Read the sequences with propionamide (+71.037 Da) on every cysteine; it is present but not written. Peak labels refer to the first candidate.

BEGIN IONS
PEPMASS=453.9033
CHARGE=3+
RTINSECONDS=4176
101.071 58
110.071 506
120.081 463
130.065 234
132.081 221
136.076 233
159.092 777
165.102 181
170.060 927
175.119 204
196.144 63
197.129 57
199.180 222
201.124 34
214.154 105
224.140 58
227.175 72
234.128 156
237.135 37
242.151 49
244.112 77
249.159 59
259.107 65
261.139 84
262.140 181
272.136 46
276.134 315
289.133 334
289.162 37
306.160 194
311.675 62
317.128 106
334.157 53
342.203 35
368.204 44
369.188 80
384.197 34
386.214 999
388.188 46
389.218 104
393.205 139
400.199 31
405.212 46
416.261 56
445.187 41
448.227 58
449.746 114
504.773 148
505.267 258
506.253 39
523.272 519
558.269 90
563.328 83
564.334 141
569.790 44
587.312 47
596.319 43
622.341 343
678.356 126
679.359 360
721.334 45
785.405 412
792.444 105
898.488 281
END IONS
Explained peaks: y1 +R at 175.119, y2 +N at 289.162, y3 +P at 386.214, y4 +H at 523.272, y4^2+ at 262.140, y5 +V at 622.341, y5^2+ at 311.675, y6 +Y at 785.405, y6^2+ at 393.205, y7 +L at 898.488, y7^2+ at 449.746, y9^2+ +FQ at 587.312, b2 +WF at 334.157, y2-17 at 272.136, y3-18 at 368.204, y3-17 at 369.188, y8-17^2+ at 505.267, b3-17 at 445.187, b4-17 at 558.269, b5-17 at 721.334, a2 at 306.160, precursor-17^3+ at 448.227, int. QL-28 at 214.154, int. VH at 237.135, int. QL at 242.151, int. FQ at 276.134, int. FQL at 389.218, int. YVH at 400.199, int. QLY at 405.212, imm Q at 101.071, imm H at 110.071, imm F at 120.081, imm Y at 136.076, imm W at 159.092
Proposed sequence: WFQLYVHPNR, near certain, 99%
Formula: C66H90N18O14
Calculated mass: 1358.6884 Da
Precursor mass error: -0.2 ppm
Intensity explained: 62%
Bonds covered: 9 of 9
Protein match: 2-Hydroxyacid oxidase 2 (HAO2, Q3ZBW2)
Position in protein: 126-135
Organism: Bos taurus
Order not shown by the fragments: none
Looks chimeric with: ILDFGLAR [z=2] - b2 at 227.175, b3 at 342.203, y4 at 416.261, y5 at 563.328, y6 at 678.356

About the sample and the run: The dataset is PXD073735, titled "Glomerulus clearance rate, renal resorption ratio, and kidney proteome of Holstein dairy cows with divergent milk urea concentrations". The biological source of the sample is Bos taurus. Experimental condition: strain: German Holstein; material: kidney cortex and medulla; medium: total mixed ration, 15% crude protein. Proteolysis: trypsin. Data acquired on Q Exactive HF.